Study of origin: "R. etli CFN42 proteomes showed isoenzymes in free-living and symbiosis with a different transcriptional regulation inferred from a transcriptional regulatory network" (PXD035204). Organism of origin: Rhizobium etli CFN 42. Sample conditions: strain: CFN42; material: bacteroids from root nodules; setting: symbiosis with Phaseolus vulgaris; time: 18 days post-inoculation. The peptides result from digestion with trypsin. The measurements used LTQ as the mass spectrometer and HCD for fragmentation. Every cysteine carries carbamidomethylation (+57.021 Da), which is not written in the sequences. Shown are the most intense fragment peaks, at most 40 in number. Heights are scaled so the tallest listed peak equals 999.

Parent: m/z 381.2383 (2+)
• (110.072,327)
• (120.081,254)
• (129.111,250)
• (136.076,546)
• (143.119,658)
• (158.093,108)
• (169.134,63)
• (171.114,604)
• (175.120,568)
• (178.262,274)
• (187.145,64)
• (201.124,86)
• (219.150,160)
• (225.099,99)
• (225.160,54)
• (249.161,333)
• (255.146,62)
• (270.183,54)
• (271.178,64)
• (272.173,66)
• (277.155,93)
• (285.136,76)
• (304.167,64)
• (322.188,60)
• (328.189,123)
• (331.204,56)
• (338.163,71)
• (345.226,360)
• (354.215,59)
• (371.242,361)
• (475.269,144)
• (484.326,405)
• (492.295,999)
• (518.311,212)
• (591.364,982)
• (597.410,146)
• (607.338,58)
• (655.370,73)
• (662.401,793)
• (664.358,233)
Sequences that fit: {"VAVFGIR": 0.99}
Mods: none; Formula: C36H60N10O8; Calculated mass: 760.4596 Da; Share of listed intensity explained: 56%; Cleavages seen: 5 of 6; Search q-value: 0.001; From protein: Hypothetical conserved protein (RHE_PF00176, Q2JZB9); Residues: 158-164; Organism: Rhizobium etli
Annotated peaks: 120.081 (Imm-F), 143.119 (a2), 158.093 (y1-NH3), 171.114 (b2), 175.120 (y1), 270.183 (b3), 271.178 (y2-NH3), 304.167 (internal VFG), 345.226 (y3), 475.269 (y4-NH3), 492.295 (y4), 591.364 (y5), 662.401 (y6)